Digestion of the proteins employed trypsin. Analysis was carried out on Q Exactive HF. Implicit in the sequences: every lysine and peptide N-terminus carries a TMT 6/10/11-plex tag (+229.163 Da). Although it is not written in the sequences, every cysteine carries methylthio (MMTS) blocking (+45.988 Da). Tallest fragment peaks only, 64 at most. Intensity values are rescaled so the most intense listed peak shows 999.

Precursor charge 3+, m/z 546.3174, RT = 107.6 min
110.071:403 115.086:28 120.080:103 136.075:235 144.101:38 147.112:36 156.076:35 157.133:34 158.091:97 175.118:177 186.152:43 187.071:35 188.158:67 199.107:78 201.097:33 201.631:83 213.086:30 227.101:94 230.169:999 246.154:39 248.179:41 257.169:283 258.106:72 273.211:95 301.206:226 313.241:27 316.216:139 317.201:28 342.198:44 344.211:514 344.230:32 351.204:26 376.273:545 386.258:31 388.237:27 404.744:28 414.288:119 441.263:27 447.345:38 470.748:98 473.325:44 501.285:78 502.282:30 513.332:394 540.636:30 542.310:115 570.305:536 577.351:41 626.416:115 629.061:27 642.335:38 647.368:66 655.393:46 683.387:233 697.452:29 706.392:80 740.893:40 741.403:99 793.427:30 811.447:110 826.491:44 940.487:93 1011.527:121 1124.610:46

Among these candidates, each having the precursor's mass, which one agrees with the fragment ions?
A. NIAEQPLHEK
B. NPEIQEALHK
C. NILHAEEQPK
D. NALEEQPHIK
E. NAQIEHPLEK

NPEIQEALHK, labeled B. How many b and y ions match? 3 for A, 15 for B, 4 for C, 5 for D and 3 for E.

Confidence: almost certain
Explained peaks: 110.071 -> H immonium, 199.107 -> int(PE-CO), 227.101 -> int(PE), 230.169 -> cleaved tag, 257.169 -> y2++, 258.106 -> int(QE), 316.216 -> a1, 344.211 -> b1, 376.273 -> y1, 404.744 -> y5-H2O++, 441.263 -> b2, 513.332 -> y2, 540.636 -> precursor-NH3+++, 542.310 -> a3, 570.305 -> b3, 626.416 -> y3, 647.368 -> y9++, 655.393 -> a4, 683.387 -> b4, 697.452 -> y4, 811.447 -> b5, 826.491 -> y5, 940.487 -> b6, 1011.527 -> b7, 1124.610 -> b8